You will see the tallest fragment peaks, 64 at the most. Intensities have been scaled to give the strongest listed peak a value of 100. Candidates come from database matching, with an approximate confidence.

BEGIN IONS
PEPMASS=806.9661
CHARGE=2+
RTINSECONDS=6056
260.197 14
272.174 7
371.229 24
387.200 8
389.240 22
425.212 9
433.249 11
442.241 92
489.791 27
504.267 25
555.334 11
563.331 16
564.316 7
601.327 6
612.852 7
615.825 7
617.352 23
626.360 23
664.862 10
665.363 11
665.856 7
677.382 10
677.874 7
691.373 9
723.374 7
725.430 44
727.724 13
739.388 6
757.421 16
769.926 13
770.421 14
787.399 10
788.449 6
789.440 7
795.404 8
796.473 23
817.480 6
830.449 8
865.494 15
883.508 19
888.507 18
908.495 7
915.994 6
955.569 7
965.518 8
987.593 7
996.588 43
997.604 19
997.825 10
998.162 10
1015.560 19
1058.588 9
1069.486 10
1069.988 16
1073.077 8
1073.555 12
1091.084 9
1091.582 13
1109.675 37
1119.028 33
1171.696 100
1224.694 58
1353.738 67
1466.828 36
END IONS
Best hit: RGIDLAVASIIN(+0.98)ELK
Match probability: 0.99
Formula: C71H125N19O23
Calculated monoisotopic mass: 1611.9196 Da
Matched intensity: 65%
Cleavages seen: 11 of 14
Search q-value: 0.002
Neutral mass: 1611.918 Da
Fragment annotation:
260.197  y2
371.229  y3-H2O
389.240  y3
425.212  b4-NH3
433.249  b9-H2O^2+
442.241  b4
489.791  b10-H2O^2+
504.267  y4
555.334  b5
612.852  b12^2+
617.352  y5
626.360  b6
677.382  b13^2+
725.430  b7
796.473  b8
817.480  y7
865.494  b9-H2O
883.508  b9
888.507  y8
996.588  b10
1109.675  b11
1171.696  y11
1224.694  b12
1353.738  b13
1466.828  b14

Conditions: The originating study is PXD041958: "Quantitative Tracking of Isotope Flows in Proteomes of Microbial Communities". The study develops a proteomic stable isotope probing method that identifies and quantifies 15N incorporation into thousands of proteins from microbial community samples. It was validated with acid mine drainage biofilm standards of known 15N enrichment and then used to follow 15N flow from established into regrowing biofilms over time. These runs are repeat injections of one dynamic SIP sample at the first time point. Conditions of this sample: organism: acid mine drainage microbial community; material: biofilm; time: time point 0; setting: laboratory bioreactor, 40 °C, aerobic. The protein sample was treated with trypsin for digestion. Spectra were acquired by CID fragmentation; the instrument was LTQ Orbitrap Velos.